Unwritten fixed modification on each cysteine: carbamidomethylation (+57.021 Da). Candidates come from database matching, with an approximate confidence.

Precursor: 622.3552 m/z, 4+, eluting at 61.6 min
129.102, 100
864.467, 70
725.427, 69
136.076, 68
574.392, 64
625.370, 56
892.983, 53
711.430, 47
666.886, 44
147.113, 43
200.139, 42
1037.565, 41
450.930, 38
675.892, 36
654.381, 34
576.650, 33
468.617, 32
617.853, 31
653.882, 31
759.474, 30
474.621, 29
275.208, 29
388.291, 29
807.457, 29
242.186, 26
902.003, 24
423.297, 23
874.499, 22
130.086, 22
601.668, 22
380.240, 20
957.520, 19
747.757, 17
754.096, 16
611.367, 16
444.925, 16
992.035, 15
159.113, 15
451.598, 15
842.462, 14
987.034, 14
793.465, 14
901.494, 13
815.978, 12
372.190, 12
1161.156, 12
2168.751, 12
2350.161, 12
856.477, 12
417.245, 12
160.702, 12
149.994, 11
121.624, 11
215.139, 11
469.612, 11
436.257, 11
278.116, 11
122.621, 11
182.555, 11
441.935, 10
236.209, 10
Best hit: NIFVVRRVQHTVYDGQSVLKK - confident
Formula: C112H184N34O30 | Monoisotopic mass: 2485.3918 Da | Precursor mass error: -0.0 ppm | Share of listed intensity explained: 64% | Protein match: Cryptochrome-1 (LOC113502467, A0A7E5WHK7) | Neutral mass: 2485.392 Da | Residues the ladder does not order: N1-H10, S17-V18
Peak identities:
- 129.10: y1-H2O+
- 130.09: y1-NH3+
- 136.08: Y immonium
- 147.11: y1+
- 200.14: a2+
- 242.19: int(LK)
- 275.21: y2+
- 372.19: int(GQSV)
- 380.24: y7++
- 388.29: y3+
- 417.25: b10+++
- 450.93: b11+++
- 574.39: y5+
- 576.65: b14+++
- 617.85: prec-H2O++++
- 625.37: b10++
- 666.89: b11-H2O++
- 675.89: b11++
- 711.43: b6-H2O+
- 725.43: b12++
- 759.47: y7+
- 864.47: b14++
- 874.50: y8+
- 892.98: b15++
- 1037.57: y9+

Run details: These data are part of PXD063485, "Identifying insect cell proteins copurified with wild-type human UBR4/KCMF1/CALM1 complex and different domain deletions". Biological source: Trichoplusia ni. Sample conditions: strain: High Five cells; material: purified recombinant human UBR4/KCMF1/CALM1 complex with copurified insect proteins; extract: HisTrap affinity and size-exclusion purification. The protease used was trypsin. The fragmentation method was HCD, and the measurements were made on Orbitrap Exploris 480.